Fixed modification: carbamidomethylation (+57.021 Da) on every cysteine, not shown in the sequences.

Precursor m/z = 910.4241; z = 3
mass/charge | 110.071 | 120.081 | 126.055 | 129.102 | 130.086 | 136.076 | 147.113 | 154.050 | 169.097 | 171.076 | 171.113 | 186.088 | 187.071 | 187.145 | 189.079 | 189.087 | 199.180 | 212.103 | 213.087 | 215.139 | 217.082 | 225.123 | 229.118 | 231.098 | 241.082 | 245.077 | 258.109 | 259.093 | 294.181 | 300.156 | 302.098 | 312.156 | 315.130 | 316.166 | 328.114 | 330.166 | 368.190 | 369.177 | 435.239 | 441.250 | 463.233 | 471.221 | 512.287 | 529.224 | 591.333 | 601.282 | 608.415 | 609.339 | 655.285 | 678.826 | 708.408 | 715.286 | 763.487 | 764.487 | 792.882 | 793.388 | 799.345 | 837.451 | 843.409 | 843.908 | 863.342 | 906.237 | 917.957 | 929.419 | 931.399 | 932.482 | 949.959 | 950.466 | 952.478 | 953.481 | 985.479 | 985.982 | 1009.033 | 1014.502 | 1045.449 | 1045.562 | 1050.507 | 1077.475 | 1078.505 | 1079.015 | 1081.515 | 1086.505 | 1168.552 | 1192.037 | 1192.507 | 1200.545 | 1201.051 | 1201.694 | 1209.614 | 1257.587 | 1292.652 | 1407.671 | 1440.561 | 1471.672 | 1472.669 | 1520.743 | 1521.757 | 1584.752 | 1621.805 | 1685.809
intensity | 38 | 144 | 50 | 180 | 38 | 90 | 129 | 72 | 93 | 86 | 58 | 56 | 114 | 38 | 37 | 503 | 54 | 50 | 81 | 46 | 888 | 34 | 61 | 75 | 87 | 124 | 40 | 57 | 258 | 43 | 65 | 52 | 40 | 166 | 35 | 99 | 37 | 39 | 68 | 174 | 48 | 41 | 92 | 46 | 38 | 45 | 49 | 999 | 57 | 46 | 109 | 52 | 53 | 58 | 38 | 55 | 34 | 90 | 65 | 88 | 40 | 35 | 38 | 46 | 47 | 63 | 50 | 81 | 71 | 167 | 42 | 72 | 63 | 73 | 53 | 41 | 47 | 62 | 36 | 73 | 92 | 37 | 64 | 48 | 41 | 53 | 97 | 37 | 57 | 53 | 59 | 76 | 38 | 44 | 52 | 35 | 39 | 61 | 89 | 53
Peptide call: unknown
Measured neutral mass: 2728.250 Da

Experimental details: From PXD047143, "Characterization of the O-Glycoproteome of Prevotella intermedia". The sample originates from Prevotella intermedia ATCC 25611 = DSM 20706. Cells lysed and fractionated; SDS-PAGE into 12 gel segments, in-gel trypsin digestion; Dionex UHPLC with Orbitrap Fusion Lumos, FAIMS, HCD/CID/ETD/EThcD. Experimental condition: strain: ATCC 25611. Digestion protease: trypsin. MS/MS acquired on Orbitrap Fusion Lumos.